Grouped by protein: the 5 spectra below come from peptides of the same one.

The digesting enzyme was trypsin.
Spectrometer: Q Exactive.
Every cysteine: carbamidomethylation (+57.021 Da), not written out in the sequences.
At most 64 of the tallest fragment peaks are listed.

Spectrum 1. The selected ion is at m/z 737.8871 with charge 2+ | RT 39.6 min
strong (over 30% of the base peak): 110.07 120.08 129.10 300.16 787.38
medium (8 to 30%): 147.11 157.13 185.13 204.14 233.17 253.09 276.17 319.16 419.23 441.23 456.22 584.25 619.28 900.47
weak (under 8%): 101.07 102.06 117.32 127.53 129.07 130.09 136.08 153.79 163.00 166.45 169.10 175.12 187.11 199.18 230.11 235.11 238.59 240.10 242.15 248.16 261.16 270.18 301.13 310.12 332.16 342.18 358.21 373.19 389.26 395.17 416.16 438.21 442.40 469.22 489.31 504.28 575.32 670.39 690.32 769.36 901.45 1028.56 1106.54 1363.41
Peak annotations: H immonium at 110.07 | F immonium at 120.08 | y1-H2O at 129.10 | y1-NH3 at 130.09 | Y immonium at 136.08 | y1 at 147.11 | a2 at 157.13 | PA internal at 169.10 | b2 at 185.13 | y2-NH3 at 187.11 | y2 at 204.14 | AY internal at 235.11 | HD internal at 253.09 | FK internal at 276.17 | b3 at 300.16 | YH internal at 301.13 | HDG internal at 310.12 | y3 at 319.16 | PAY internal at 332.16 | FKL internal at 389.26 | YHD internal at 416.16 | y4-H2O at 438.21 | y4 at 456.22 | PAYH internal at 469.22 | b5 at 575.32 | PAYHD internal at 584.25 | y5 at 619.28 | b6-H2O at 670.39 | y6 at 690.32 | y7-H2O at 769.36 | y7 at 787.38 | y8 at 900.47 | y9 at 1028.56
Candidate: IADFKLPAYHDGK, probable

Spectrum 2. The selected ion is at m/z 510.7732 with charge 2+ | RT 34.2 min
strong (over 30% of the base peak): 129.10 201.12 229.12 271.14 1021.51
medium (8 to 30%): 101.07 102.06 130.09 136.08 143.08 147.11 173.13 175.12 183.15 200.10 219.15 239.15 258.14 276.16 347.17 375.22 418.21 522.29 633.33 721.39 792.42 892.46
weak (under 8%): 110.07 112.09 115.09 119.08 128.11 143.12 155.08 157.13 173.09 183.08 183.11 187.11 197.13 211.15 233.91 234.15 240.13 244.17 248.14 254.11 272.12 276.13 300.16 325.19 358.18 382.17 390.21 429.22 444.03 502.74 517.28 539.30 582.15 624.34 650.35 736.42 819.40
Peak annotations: Q immonium at 101.07 | E immonium at 102.06 | AA-CO internal at 115.09 | y1-H2O at 129.10 | y1-NH3 at 130.09 | AA internal at 143.08 | y1 at 147.11 | AQ internal at 200.10 | a2 at 201.12 | b2 at 229.12 | EAA-H2O internal at 254.11 | y2-H2O at 258.14 | AAQ internal at 271.14 | EAA internal at 272.12 | y2 at 276.16 | b3 at 300.16 | AQF internal at 347.17 | y3 at 375.22 | AAQF internal at 418.21 | y4 at 522.29 | y5-NH3 at 633.33 | y5 at 650.35 | y6 at 721.39 | y7 at 792.42
Candidate: VEAAQFVEK, secure

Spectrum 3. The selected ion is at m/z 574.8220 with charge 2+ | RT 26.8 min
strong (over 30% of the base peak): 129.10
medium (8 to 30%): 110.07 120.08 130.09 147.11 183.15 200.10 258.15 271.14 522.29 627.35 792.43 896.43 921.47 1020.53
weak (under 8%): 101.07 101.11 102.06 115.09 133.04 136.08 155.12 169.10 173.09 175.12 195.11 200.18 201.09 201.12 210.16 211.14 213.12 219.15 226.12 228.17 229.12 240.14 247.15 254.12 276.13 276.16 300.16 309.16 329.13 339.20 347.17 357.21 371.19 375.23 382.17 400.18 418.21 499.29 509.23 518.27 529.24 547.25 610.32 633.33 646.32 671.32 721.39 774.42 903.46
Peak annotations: Q immonium at 101.07 | a1 at 101.11 | E immonium at 102.06 | F immonium at 120.08 | y1-H2O at 129.10 | y1-NH3 at 130.09 | y1 at 147.11 | a2 at 200.18 | b2-H2O at 210.16 | b2-NH3 at 211.14 | b2 at 228.17 | y2-H2O at 258.15 | AAQ internal at 271.14 | y2 at 276.16 | VEA internal at 300.16 | b3-H2O at 339.20 | AQF internal at 347.17 | b3 at 357.21 | VEAA internal at 371.19 | y3 at 375.23 | EAAQ internal at 400.18 | AAQF internal at 418.21 | b5 at 499.29 | y4 at 522.29 | b6-NH3 at 610.32 | b6 at 627.35 | y5-NH3 at 633.33 | y6 at 721.39 | b7 at 774.42 | y7 at 792.43 | y8-H2O at 903.46 | y8 at 921.47 | y9 at 1020.53
Candidate: KVEAAQFVEK, secure

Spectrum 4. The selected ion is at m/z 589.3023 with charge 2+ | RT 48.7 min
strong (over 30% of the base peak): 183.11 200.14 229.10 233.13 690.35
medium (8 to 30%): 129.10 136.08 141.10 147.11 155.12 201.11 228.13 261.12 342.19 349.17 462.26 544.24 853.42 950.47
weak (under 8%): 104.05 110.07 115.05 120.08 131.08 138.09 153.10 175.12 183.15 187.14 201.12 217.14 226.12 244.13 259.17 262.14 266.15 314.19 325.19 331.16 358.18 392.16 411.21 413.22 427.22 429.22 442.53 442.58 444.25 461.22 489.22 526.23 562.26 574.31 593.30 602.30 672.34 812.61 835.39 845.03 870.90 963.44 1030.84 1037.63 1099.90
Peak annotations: M immonium at 104.05 | y1-H2O at 129.10 | Y immonium at 136.08 | y1 at 147.11 | IS-H2O internal at 183.11 | a2 at 200.14 | PM-CO internal at 201.11 | IS internal at 201.12 | b2 at 228.13 | PM internal at 229.10 | PY-CO internal at 233.13 | y2-H2O at 244.13 | PY internal at 261.12 | y2 at 262.14 | b3 at 325.19 | y3-H2O at 331.16 | PMI internal at 342.19 | y3 at 349.17 | PYP internal at 358.18 | YPM internal at 392.16 | y7^2+ at 427.22 | PMIS internal at 429.22 | y4-H2O at 444.25 | y4 at 462.26 | PYPM internal at 489.22 | PMISD internal at 544.24 | y5 at 593.30 | PYPMI internal at 602.30 | y6-H2O at 672.34 | y6 at 690.35 | y7-H2O at 835.39 | y7 at 853.42 | y8 at 950.47
Candidate: NLPYPMISDK, secure

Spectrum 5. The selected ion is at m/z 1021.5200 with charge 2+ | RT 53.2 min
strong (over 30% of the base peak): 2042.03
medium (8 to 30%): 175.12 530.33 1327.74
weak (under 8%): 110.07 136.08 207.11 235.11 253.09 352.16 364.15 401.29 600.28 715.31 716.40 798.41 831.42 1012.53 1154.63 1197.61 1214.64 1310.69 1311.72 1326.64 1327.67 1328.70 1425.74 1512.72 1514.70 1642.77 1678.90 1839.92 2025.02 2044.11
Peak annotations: H immonium at 110.07 | Y immonium at 136.08 | y1 at 175.12 | a2 at 207.11 | b2 at 235.11 | HD internal at 253.09 | VHD internal at 352.16 | b3 at 364.15 | y3 at 401.29 | y4 at 530.33 | b5 at 600.28 | b6 at 715.31 | y6 at 716.40 | y7 at 831.42 | p-H2O^2+ at 1012.53 | b12 at 1326.64 | y12 at 1327.74 | y13-NH3 at 1425.74 | b14 at 1512.72 | y15 at 1678.90 | p at 2042.03
Candidate: AYEVHDLGIGRDADELLR, secure

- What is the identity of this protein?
  Alkyl hydroperoxide reductase C (ahpC, A0A0B7GXQ1, Treponema phagedenis).

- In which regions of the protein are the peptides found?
  IADFKLPAYHDGK (11-23), NLPYPMISDK (94-103), AYEVHDLGIGRDADELLR (136-153), KVEAAQFVEK (154-163), VEAAQFVEK (155-163).

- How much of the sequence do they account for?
  51 of 190 amino acid residues (27%).